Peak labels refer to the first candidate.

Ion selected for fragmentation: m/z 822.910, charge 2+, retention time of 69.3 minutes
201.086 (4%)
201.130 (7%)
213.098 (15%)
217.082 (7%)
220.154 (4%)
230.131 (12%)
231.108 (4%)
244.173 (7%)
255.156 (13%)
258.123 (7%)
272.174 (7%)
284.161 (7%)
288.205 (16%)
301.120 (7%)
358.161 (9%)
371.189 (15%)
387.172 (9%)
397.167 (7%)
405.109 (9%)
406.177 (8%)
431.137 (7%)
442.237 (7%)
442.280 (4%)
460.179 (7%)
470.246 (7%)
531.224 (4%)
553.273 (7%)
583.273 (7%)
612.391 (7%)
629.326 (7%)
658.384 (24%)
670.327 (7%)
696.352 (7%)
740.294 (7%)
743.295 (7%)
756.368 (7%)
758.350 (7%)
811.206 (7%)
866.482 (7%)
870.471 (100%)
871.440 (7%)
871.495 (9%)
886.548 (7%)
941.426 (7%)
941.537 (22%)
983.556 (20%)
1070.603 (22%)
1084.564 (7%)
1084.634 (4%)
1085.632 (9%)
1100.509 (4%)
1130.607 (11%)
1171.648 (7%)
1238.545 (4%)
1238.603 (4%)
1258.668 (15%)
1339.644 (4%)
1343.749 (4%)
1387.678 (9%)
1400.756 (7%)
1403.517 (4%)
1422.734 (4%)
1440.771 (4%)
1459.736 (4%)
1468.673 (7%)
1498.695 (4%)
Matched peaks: 288.205 y(2), 658.384 y(6), 870.471 y(8), 983.556 y(9), 1171.648 y(11), 1258.668 y(12), 258.123 b(2), 387.172 b(3), 1100.509 b(10), 230.131 a(2), 583.273 int. PDIAAD
Top hit: WAESSTLPDIAADLR (prob. 0.99)
Mods: none
Chemical formula: C72H113N19O25
Bond coverage: 8 of 14
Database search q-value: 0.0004
Observed mass: 1643.805 Da

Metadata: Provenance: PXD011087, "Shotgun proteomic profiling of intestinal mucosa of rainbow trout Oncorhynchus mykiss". The sample originates from Oncorhynchus mykiss. Sample details: material: posterior intestinal mucosa; treatment: Yersinia ruckeri biotype 2 (A7959-11) bath exposure; time: 3 days post exposure; extract: FASP tryptic digest. The digest was prepared with trypsin. Note that the instrument was TripleTOF 5600.